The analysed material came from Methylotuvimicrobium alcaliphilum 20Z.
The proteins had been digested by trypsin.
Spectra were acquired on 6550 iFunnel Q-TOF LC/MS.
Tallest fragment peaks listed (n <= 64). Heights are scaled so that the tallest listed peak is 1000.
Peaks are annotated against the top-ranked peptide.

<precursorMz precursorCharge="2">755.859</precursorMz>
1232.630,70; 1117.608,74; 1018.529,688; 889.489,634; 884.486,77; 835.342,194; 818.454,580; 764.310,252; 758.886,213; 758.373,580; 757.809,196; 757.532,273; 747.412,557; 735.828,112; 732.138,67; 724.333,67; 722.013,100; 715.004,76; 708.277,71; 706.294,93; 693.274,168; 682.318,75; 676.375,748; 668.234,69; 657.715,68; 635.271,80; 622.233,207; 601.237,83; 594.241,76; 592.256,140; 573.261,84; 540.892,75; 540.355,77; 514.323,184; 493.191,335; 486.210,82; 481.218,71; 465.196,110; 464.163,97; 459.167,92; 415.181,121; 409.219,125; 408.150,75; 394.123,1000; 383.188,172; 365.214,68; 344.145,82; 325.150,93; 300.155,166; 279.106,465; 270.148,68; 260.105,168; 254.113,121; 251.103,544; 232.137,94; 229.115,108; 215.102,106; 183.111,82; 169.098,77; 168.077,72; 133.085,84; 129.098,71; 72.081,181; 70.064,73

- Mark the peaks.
  y3 +AYR at 409.22, y6 +PAV at 676.38, y7 +A at 747.41, y8 +A at 818.45, y9 +A at 889.49, y10 +E at 1018.53, y11 +V at 1117.61, y12 +D at 1232.63, b3 +DYD at 394.12, b4 +V at 493.19, b5 +E at 622.23, b6 +A at 693.27, b7 +A at 764.31, b8 +A at 835.34, a2 at 251.10, a4 at 465.20, a5 at 594.24, internal-AP at 169.10, internal-DV at 215.10, internal-VEA at 300.16, internal-DVE at 344.15, internal-DVEA at 415.18, imm(P) at 70.06, imm(V) at 72.08

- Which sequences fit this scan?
  DYDVEAAAPAVAYR
Confidence in the match: very high, 99%

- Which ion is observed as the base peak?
  The m/z 394.123 peak is b3, meaning the first 3 residues (DYD), charge 1+.

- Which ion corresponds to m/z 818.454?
  m/z 818.454: y8, the last 8 residues (AAPAVAYR), charge 1+.

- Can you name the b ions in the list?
  b3, b4, b5, b6, b7 and b8.

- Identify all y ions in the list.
  y3, y6, y7, y8, y9, y10, y11 and y12.